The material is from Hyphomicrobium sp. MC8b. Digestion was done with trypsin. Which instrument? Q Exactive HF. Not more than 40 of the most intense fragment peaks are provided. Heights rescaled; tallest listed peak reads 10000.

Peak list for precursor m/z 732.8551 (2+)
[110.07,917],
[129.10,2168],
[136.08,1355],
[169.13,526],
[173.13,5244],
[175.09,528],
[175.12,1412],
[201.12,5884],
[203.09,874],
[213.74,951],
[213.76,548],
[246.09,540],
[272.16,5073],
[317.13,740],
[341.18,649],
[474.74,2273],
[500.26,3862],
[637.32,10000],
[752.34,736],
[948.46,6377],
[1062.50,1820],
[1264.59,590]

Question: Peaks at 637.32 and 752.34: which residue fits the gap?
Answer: A gap of 115.02 fits aspartate (D), residue mass 115.03.

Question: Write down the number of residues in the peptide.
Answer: 14 residues in total.

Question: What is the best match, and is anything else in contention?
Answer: SIAMNPVDHPNGGR - very high

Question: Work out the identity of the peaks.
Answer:
* 110.07 = imm H
* 173.13 = a2
* 175.09 = int AM-CO
* 175.12 = y1
* 201.12 = b2
* 203.09 = int AM
* 246.09 = int MN
* 272.16 = b3
* 317.13 = int AMN
* 474.74 = y9++
* 500.26 = y5
* 637.32 = y6
* 752.34 = y7
* 948.46 = y9
* 1062.50 = b10
* 1264.59 = y12

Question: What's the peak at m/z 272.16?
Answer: mz=272.16; ion=b3; description=the first 3 residues (SIA), charge 1+

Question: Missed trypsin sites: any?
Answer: None were missed.

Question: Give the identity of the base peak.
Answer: It is y6 at m/z 637.32: the last 6 residues (HPNGGR), charge 1+.